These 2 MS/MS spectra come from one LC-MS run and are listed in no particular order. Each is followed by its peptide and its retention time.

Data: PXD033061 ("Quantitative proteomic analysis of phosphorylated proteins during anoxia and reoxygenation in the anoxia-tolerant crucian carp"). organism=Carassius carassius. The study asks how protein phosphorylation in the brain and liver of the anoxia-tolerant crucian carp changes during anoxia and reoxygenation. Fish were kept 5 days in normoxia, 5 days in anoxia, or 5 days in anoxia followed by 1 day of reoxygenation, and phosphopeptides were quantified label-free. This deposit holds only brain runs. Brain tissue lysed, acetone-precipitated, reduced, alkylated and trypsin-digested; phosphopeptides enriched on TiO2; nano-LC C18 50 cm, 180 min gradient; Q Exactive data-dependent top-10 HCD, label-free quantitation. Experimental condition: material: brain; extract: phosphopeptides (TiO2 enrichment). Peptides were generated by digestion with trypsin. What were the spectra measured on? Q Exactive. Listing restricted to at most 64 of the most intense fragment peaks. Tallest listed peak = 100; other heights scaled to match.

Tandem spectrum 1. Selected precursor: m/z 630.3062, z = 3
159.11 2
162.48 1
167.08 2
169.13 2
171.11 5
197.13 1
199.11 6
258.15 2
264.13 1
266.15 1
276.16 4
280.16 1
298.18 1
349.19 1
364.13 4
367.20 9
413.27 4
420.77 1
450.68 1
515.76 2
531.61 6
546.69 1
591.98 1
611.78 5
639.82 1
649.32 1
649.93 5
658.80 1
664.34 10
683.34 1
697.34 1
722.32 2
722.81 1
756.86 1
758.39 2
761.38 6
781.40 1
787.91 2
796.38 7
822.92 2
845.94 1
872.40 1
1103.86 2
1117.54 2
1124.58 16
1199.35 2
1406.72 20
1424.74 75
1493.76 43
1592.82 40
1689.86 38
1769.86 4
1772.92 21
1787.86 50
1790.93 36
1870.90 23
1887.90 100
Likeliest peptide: TPVS(ph)PPLSPDRKEEEK 99%
Annotation:
internal-PV-28	169.13
a2	171.11
internal-PV	197.13
b2	199.11
y2-18	258.15
y2	276.16
b3-18	280.16
b3	298.18
internal-PVS(ph)	364.13
b4-98	367.20
y8(2+)	515.76
y11(2+)	664.34
b14-98(2+)	758.39
y13(2+)	796.38
b15-98(2+)	822.92
y9	1117.54
y12-18	1406.72
y12	1424.74
y13-98	1493.76
y14-98	1592.82
y15-98	1689.86
y15-18	1769.86
y15	1787.86
RT: 28.4 min

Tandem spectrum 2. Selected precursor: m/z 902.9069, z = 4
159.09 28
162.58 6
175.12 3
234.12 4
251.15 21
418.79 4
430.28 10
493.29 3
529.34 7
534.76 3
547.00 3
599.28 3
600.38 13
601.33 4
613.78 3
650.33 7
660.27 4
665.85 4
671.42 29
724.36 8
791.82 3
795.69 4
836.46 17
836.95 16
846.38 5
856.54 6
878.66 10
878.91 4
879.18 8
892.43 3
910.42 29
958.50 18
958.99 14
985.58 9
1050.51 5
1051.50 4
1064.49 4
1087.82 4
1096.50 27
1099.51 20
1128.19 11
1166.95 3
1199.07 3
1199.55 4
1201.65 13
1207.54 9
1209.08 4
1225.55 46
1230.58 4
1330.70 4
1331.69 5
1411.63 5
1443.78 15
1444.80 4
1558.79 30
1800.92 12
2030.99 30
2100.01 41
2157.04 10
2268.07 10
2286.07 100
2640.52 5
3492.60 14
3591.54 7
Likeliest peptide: LHKTEDGEWEWS(ph)DDELDLESEEGKAAVAALR 99%
Annotation:
Imm-W	159.09
y1	175.12
b2	251.15
y4	430.28
y10(2+)	493.29
y5	529.34
y6	600.38
y12(2+)	601.33
y13(2+)	665.85
y7	671.42
b6	724.36
y16(2+)	836.46
y9	856.54
b8	910.42
y10	985.58
y20-98(2+)	1050.51
b9	1096.50
y20(2+)	1099.51
y12	1201.65
b10-18	1207.54
b10	1225.55
y13	1330.70
b11	1411.63
y14	1443.78
y17	1800.92
y19	2030.99
y20-98	2100.01
y21-98	2286.07
RT: 125.9 min